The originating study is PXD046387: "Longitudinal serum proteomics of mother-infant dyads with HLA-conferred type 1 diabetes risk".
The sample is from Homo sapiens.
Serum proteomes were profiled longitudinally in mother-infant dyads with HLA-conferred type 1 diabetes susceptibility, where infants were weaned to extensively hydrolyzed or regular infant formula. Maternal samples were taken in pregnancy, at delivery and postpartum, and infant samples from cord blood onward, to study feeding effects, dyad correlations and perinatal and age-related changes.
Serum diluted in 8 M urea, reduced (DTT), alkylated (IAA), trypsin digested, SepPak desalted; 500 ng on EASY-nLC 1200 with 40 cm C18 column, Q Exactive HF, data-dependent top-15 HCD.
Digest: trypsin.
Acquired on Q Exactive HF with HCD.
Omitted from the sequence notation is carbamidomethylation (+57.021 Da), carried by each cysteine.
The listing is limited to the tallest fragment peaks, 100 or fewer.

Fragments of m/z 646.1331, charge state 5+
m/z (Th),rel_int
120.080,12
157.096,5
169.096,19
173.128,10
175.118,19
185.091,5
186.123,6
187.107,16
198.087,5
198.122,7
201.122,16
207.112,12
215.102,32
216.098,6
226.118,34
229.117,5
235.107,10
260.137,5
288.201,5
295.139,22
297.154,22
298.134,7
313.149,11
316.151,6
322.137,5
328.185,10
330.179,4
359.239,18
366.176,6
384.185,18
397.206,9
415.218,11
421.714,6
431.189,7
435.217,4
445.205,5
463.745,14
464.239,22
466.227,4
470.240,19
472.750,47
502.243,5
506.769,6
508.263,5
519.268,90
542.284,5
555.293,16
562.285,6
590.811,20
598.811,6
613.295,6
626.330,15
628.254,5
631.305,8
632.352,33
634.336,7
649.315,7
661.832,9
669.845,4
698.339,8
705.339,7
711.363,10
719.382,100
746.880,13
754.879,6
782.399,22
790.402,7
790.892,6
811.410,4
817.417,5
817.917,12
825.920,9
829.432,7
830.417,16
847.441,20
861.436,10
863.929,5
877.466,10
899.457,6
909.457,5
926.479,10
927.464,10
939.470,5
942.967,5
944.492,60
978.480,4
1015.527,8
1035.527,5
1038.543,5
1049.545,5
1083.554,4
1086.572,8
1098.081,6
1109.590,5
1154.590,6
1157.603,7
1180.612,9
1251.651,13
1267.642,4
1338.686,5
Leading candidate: VDLSFSPAQSPPASHAHLQVAAAPQSLCALR 99%
PTMs: only the fixed ones | Intensity explained: 68% | Cleavages seen: 18 of 30 | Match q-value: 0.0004 | Observed mass: 3225.629 Da | Stretches of unproven order: V1-D2, P7-S10, P12-V20
Peak assignments: 719.38 [y6], 519.27 [y4], 944.49 [y8], 472.75 [y8^2], 226.12 [int PQ], 632.35 [y5], 215.10 [b2], 295.14 [int QSP-H2O], 297.15 [int PAQ], 464.24 [y8-NH3^2], 847.44 [y7], 175.12 [y1], 169.10 [int PA], 359.24 [y3], 384.19 [int SPAQ], 201.12 [int LS], 830.42 [y7-NH3], 187.11 [a2], 463.75 [y8-H2O^2], 207.11 [int SF-CO], 120.08 [imm(F)], 313.15 [int QSP], 415.22 [b4], 173.13 [int LS-CO], 235.11 [int SF], 328.19 [b3], 926.48 [y8-H2O], 397.21 [b4-H2O], 631.31 [b6-H2O], 1086.57 [y10], 1015.53 [y9], 829.43 [y7-H2O], 1157.60 [y11], 649.32 [b6], 198.12 [int PQ-CO], 216.10 [int QS], 1098.08 [y21^2], 562.29 [b5], 316.15 [int DLS], 185.09 [int SP], 157.10 [int SP-CO], 1035.53 [b20^2], 229.12 [int DL], 502.24 [y4-NH3], 288.20 [y2], 198.09 [int QS-H2O], 322.14 [int SFS], 1049.55 [y20^2], 508.26 [y9^2], 260.14 [y4^2]